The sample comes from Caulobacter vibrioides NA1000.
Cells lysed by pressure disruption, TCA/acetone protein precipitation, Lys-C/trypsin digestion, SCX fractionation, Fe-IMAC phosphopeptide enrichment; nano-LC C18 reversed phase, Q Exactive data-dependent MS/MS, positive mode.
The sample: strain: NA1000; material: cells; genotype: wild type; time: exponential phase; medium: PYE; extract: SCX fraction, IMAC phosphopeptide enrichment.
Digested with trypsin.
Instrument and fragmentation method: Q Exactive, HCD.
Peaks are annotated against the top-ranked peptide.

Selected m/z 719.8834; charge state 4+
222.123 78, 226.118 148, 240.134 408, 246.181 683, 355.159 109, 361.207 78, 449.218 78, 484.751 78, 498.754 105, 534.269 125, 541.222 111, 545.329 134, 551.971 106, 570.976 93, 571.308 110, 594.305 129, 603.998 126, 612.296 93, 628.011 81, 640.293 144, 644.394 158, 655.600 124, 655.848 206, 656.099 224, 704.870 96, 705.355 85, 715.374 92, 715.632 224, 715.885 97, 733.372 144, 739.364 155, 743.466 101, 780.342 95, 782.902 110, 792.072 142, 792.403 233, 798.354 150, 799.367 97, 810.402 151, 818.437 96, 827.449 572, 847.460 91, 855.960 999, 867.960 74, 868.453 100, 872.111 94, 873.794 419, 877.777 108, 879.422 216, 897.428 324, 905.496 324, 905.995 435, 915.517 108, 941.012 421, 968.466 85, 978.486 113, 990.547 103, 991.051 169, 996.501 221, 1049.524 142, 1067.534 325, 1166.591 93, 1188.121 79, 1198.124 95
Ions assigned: [(855.960, "y(17)++"), (246.181, "y(2)"), (827.449, "y(16)++"), (905.995, "y(18)++ isotope"), (941.012, "y(19)++"), (873.794, "y(26)+++"), (240.134, "b(2)-H2O"), (1067.534, "b(10)"), (897.428, "b(8)"), (905.496, "y(18)++"), (715.632, "precursor-NH3++++"), (656.099, "y(26)++++ 2nd isotope"), (996.501, "b(9)"), (879.422, "b(8)-H2O"), (655.848, "y(26)++++ isotope"), (991.051, "y(20)++ isotope"), (644.394, "y(6)"), (798.354, "b(7)"), (226.118, "internal PQ"), (640.293, "internal PQEGEV"), (1049.524, "b(10)-H2O"), (545.329, "y(5)"), (603.998, "y(18)+++"), (534.269, "b(10)++"), (655.600, "y(26)++++"), (978.486, "b(9)-H2O"), (541.222, "internal PQEGE"), (571.308, "y(11)-NH3++"), (355.159, "internal PQE"), (877.777, "b(26)+++"), (915.517, "y(9)"), (551.971, "y(16)+++"), (498.754, "b(9)++"), (990.547, "y(20)++"), (743.466, "y(7)"), (715.885, "precursor-NH3++++ isotope"), (818.437, "y(16)-H2O++"), (780.342, "b(7)-H2O"), (570.976, "y(17)+++"), (612.296, "b(5)"), (1166.591, "b(11)"), (715.374, "precursor-H2O++++"), (449.218, "b(8)++"), (361.207, "y(3)")]
Shortlist:
1. EKPQEGEVVAVGPGARNDKGDVVALDVK | confident
PTMs: none
Chemical formula: C123H206N36O43
Monoisotopic mass: 2875.5039 Da
Precursor error: +0.2 ppm
Explained intensity: 81%
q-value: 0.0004
Species: Caulobacter vibrioides
Observed mass: 2875.504 Da
Order not fixed by the main ion series: E1-K2, P3-E5, G6-E7, P13-K19, G20-D21, A24-L25, V27-K28